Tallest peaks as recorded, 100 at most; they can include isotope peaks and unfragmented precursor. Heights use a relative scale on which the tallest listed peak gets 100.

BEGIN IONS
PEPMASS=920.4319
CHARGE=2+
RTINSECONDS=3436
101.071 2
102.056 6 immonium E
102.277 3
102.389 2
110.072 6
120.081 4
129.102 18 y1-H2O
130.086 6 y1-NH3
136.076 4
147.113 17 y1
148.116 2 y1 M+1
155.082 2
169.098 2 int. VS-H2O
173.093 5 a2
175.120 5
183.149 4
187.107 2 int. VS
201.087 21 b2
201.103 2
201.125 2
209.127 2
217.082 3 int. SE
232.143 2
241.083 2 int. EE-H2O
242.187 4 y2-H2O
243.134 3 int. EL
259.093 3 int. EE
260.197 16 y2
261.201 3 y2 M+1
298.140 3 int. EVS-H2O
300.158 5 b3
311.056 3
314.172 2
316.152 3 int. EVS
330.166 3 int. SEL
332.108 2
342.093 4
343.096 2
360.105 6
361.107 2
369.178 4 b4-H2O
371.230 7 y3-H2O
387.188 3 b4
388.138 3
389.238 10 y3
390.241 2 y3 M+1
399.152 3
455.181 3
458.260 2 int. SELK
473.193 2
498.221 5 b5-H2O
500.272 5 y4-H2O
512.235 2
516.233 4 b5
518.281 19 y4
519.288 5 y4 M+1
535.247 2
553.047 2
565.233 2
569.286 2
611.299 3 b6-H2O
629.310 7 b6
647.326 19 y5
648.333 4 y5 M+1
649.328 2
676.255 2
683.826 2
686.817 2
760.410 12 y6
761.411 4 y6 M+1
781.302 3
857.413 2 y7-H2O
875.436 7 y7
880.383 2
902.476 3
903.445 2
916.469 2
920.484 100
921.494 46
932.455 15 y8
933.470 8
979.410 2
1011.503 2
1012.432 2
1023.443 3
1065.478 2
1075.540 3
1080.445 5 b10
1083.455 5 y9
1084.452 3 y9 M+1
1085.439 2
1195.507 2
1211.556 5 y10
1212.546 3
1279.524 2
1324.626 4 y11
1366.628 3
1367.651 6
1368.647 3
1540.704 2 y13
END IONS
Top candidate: AEVSELKC[Trioxidation]GDLEEELK
Confidence in the match: probable, 90%
Next best: none in contention
Modifications: trioxidation on C8
Molecular formula: C75H126N18O33S
Monoisotopic mass: 1838.8455 Da
Precursor error: +2.0 ppm
Explained intensity: 50%
Bond coverage: 14 of 15
Protein's organism: Homo sapiens

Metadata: The material is from Homo sapiens. Sample details: strain: VCaP; material: prostate cancer cell line. Peptides were produced with trypsin as the protease. Acquired on Q Exactive Plus with HCD.